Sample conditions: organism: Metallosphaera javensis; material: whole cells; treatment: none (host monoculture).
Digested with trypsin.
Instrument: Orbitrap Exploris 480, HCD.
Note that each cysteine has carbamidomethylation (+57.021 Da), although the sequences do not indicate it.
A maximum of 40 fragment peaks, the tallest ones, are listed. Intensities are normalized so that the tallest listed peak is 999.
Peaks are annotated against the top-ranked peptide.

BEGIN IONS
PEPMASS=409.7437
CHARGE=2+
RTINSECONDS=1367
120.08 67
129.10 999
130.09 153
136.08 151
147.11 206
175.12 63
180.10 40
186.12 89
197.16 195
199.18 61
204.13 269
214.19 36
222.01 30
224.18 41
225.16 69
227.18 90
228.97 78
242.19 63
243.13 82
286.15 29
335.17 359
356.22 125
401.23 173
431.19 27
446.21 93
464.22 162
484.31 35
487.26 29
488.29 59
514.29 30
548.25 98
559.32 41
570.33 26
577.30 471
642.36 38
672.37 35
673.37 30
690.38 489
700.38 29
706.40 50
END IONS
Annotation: y1+ +K (147.11), y2+ +G (204.13), y3+ +M (335.17), y4+ +E (464.22), y5+ +L (577.30), y6+ +L (690.38), b2+ +KL (242.19), b4+ +LE (484.31), b6+ +MG (672.37), y1-H2O+ (129.10), y1-NH3+ (130.09), y2-H2O+ (186.12), y4-H2O+ (446.21), b2-H2O+ (224.18), b2-NH3+ (225.16), a2+ (214.19), p-NH3++ (401.23), internal LL-CO (199.18), internal LL (227.18), internal LE (243.13), internal LLE (356.22), internal LLEM (487.26)
Interpretation: KLLEMGK (0.85); or KIIEMGK (0.10)
Mass alone cannot separate the I and L versions.
Mods: none
Monoisotopic mass: 817.4732 Da
Matched intensity: 79%
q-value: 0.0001
Neutral mass: 817.473 Da
Residues whose order the peaks leave open: none